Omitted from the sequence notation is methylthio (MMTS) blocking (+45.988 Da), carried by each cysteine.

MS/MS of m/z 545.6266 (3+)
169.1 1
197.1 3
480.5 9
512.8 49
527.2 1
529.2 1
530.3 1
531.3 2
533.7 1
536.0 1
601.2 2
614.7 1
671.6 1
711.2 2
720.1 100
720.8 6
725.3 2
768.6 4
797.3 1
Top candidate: VPPIFNEINADHLR, probability 90%
Modifications: none | Bond coverage: 2 of 13 | From protein: NAD(P)-binding domain-containing protein (BEMITA_LOCUS3700, A0A9P0A4I5)
Identified fragments:
- b2, 197.1
- y12+++, 480.5
- b9++ or y13+++, 512.8
- y12++, 720.1
- y13++, 768.6

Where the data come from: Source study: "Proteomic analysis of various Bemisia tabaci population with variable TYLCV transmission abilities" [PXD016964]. Taxonomy: Bemisia tabaci. Experimental condition: material: whole adult insects; medium: cotton seedlings. The protein sample was treated with trypsin for digestion. Spectra from LTQ Orbitrap Velos. Fragment m/z values are accurate only to about 0.5.